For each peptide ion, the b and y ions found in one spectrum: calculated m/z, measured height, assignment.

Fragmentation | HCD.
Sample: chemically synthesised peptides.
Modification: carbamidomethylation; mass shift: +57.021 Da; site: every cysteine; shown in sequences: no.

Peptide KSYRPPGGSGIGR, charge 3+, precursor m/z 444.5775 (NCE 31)
175.119 20 y1
399.217 50 y9(2+)
402.246 10 y4
477.267 20 y10(2+)
558.799 180 y11(2+)
602.315 999 y12(2+)
603.321 200 y7
700.374 10 y8
797.426 70 y9

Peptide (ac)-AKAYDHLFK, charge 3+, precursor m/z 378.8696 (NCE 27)
147.113 549 y1
157.097 30 b3(2+)
242.150 50 b2
272.666 320 y4(2+)
294.181 400 y2
313.187 130 b3
330.179 70 y5(2+)
364.672 609 b6(2+)
407.265 370 y3
411.711 300 y6(2+)
421.214 270 b7(2+)
447.229 999 y7(2+)
476.250 70 b4
494.748 70 b8(2+)
511.277 380 y8(2+)
544.324 150 y4
591.277 310 b5
659.351 320 y5
728.336 260 b6
822.414 140 y6
841.420 50 b7
893.452 110 y7

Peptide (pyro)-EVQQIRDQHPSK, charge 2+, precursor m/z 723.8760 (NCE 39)
147.113 300 y1
211.108 80 b2
234.145 759 y2
331.198 999 y3
339.166 340 b3
467.225 240 b4
558.781 60 b9(2+)
580.309 80 b5
596.315 30 y5
607.307 20 b10(2+)
650.823 20 b11(2+)
711.342 10 y6
736.410 80 b6
851.437 480 b7
867.443 30 y7
979.496 500 b8
1108.586 20 y9
1116.554 460 b9

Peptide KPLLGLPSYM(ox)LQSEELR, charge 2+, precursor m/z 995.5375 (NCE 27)
175.119 69 y1
226.155 103 b2
288.203 103 y2
339.239 172 b3
417.246 34 y3
452.323 276 b4
509.345 138 b5
622.429 999 b6
633.320 34 y5
684.827 69 y11(2+)
874.463 34 y7
931.490 172 y16(2+)
1368.646 792 y11
1481.730 69 y12
1538.752 207 y13
1651.836 103 y14

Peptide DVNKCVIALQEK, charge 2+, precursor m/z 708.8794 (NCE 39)
147.113 958 y1
215.103 694 b2
276.155 721 y2
329.146 319 b3
358.673 42 b6(2+)
404.214 583 y3
457.241 250 b4
517.298 680 y4
544.810 153 y9(2+)
571.305 111 b10(2+)
588.335 999 y5
601.832 42 y10(2+)
617.271 444 b5
701.419 624 y6
716.340 347 b6
800.488 500 y7
829.424 139 b7
900.461 180 b8
960.518 680 y8
1088.613 125 y9
1202.656 83 y10

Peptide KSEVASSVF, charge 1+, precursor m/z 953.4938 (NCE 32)
216.134 180 b2
345.177 430 b3
444.245 839 b4
515.282 599 b5
602.314 420 b6
689.346 909 b7
788.415 999 b8

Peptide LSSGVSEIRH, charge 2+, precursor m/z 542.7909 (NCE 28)
156.077 779 y1
201.123 789 b2
312.178 260 y2
345.177 140 b4
399.217 100 y7(2+)
425.262 300 y3
442.733 150 y8(2+)
444.245 699 b5
486.249 100 y9(2+)
554.305 180 y4
641.337 999 y5
740.405 130 y6
797.426 130 y7
884.458 200 y8
971.490 60 y9

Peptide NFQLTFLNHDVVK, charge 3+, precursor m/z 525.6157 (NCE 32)
147.113 936 y1
246.181 428 y2
262.119 523 b2
299.171 95 y5(2+)
345.250 222 y3
356.193 159 y6(2+)
390.177 333 b3
412.735 333 y7(2+)
460.277 270 y4
486.269 824 y8(2+)
536.793 919 y9(2+)
593.335 904 y10(2+)
597.336 476 y5
657.364 254 y11(2+)
711.378 999 y6
730.898 95 y12(2+)
824.462 824 y7
971.531 682 y8
1072.579 904 y9
1185.663 159 y10

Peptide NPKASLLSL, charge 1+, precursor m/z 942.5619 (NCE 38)
212.103 437 b2
219.134 112 y2
340.198 787 b3
411.235 999 b4
498.267 537 b5
611.351 450 b6
724.435 175 b7

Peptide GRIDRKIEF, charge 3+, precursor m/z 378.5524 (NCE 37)
166.086 829 y1
214.130 220 b2
299.675 569 b5(2+)
327.214 60 b3
346.708 20 y5(2+)
363.722 999 b6(2+)
420.264 120 b7(2+)
442.241 440 b4
484.785 110 b8(2+)
536.308 30 y4
598.342 210 b5
726.437 30 b6

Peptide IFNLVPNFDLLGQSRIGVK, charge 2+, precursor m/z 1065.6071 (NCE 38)
147.113 20 y1
261.160 220 b2
303.203 20 y3
375.203 999 b3
488.287 150 b4
572.388 10 y5
587.355 10 b5
659.420 30 y6
772.433 50 y14(2+)
787.478 20 y7
844.500 130 y8
957.584 70 y9
1070.668 230 y10
1185.695 50 y11
1332.763 40 y12
1446.806 30 y13
1543.859 589 y14
1642.927 30 y15

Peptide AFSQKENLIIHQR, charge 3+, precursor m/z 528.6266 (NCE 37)
175.119 240 y1
219.113 170 b2
220.622 140 y3(2+)
277.164 70 y4(2+)
303.178 220 y2
306.145 20 b3
333.706 20 y5(2+)
403.196 20 b7(2+)
434.203 20 b4
440.236 639 y3
459.738 20 b8(2+)
511.791 10 y8(2+)
553.320 999 y4
562.298 20 b5
575.838 130 y9(2+)
639.867 20 y10(2+)
666.405 420 y5
683.383 100 y11(2+)
691.341 40 b6
756.918 20 y12(2+)
779.489 110 y6
805.384 140 b7
893.532 190 y7
918.468 90 b8
1022.574 200 y8
1150.669 90 y9

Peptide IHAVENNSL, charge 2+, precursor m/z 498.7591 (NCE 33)
110.071 140 immonium H
132.102 529 y1
219.134 470 y2
251.150 999 b2
275.653 40 b5(2+)
322.187 959 b3
332.674 40 b6(2+)
389.696 100 b7(2+)
421.256 669 b4
433.212 110 b8(2+)
550.298 519 b5
664.341 899 b6
778.384 519 b7
865.416 120 b8

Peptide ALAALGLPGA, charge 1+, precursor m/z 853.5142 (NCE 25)
244.129 170 y3
256.166 20 b3
327.203 80 b4
357.213 60 y4
414.235 20 y5
440.287 90 b5
497.308 999 b6
527.319 40 y6
598.356 20 y7
610.392 999 b7
707.445 30 b8
764.466 10 b9